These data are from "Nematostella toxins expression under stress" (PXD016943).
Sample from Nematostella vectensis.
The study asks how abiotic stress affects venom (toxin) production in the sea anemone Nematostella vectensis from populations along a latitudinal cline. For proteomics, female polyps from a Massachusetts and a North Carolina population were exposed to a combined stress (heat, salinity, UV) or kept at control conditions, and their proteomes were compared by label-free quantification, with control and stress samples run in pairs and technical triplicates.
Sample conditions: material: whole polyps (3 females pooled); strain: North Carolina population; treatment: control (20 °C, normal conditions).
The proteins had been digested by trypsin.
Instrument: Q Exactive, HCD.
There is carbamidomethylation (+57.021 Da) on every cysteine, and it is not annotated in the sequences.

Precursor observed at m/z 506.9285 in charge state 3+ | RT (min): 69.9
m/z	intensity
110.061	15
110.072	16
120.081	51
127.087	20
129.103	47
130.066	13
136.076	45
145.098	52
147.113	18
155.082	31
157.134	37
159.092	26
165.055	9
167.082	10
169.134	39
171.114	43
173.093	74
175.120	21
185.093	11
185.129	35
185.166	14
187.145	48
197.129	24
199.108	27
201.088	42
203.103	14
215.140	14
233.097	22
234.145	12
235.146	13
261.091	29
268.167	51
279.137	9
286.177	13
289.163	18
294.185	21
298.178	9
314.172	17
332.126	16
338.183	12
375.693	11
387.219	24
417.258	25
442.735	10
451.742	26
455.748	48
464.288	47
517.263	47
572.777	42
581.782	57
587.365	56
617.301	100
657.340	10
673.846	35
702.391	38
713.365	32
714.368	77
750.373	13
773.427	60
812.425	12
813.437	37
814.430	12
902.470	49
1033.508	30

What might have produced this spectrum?
1) ATLAEMEADGLKNR | 0.99

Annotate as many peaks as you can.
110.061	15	?
110.072	16	?
120.081	51	?
127.087	20	?
129.103	47	?
130.066	13	?
136.076	45	?
145.098	52	a2+
147.113	18	?
155.082	31	b2-H2O+
157.134	37	internal LA-CO
159.092	26	?
165.055	9	?
167.082	10	?
169.134	39	?
171.114	43	internal GL
173.093	74	b2+
175.120	21	y1+
185.093	11	?
185.129	35	internal LA
185.166	14	?
187.145	48	internal TL-CO
197.129	24	internal TL-H2O
199.108	27	?
201.088	42	internal AE
203.103	14	?
215.140	14	internal TL
233.097	22	internal EM-CO
234.145	12	?
235.146	13	?
261.091	29	internal EM
268.167	51	b3-H2O+
279.137	9	?
286.177	13	b3+
289.163	18	y2+
294.185	21	y5++
298.178	9	?
314.172	17	internal LAE
332.126	16	internal AEM
338.183	12	?
375.693	11	?
387.219	24	y7++
417.258	25	y3+
442.735	10	y8-H2O++
451.742	26	y8++
455.748	48	?
464.288	47	?
517.263	47	y9++
572.777	42	y10-H2O++
581.782	57	y10++
587.365	56	y5+
617.301	100	b6+
657.340	10	?
673.846	35	y12++
702.391	38	y6+
713.365	32	?
714.368	77	?
750.373	13	?
773.427	60	y7+
812.425	12	?
813.437	37	?
814.430	12	?
902.470	49	y8+
1033.508	30	y9+

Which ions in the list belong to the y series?
y1, y2, y3, y5, y6, y7, y8, y9, y10 and y12.

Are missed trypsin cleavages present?
1 skipped, after K12.